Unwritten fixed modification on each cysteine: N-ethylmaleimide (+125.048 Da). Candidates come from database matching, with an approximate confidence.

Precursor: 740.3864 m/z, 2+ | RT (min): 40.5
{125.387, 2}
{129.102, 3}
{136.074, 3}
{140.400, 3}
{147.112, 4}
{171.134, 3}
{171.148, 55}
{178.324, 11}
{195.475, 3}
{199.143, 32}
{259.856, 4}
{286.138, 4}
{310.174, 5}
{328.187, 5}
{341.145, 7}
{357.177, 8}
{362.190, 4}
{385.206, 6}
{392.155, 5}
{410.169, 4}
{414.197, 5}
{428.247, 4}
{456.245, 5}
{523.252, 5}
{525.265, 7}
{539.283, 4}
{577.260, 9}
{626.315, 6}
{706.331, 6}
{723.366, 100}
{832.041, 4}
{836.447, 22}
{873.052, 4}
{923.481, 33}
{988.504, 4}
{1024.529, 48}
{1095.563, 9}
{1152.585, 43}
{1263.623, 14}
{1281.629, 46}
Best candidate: VVEGATSLPTSQYK (confidence 99%)
Modifications: none | Calculated mass: 1478.7617 Da | Matched intensity: 87% | Backbone bonds with an ion: 11 of 13 | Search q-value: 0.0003 | Precursor neutral mass: 1478.758 Da
Peak labels: 147.11 y1; 310.17 y2; 525.27 y4; 626.32 y5; 723.37 y6; 836.45 y7; 923.48 y8; 1024.53 y9; 1095.56 y10; 1152.59 y11; 1281.63 y12; 199.14 b2; 328.19 b3; 385.21 b4; 456.25 b5; 129.10 y1-H2O; 1263.62 y12-H2O; 539.28 b6-H2O; 171.15 a2; 428.25 a5; 286.14 int. VEG; 357.18 int. VEGA; 414.20 int. PTSQ; 577.26 int. PTSQY; 136.07 Imm-Y

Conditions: Species listed for the study: Yarrowia lipolytica and Rhodotorula toruloides. The sample: strain: IFO0880; material: cells; method: label-free data-dependent acquisition, Orbitrap Fusion Lumos. Peptides were produced with trypsin as the protease. Fragmentation: HCD.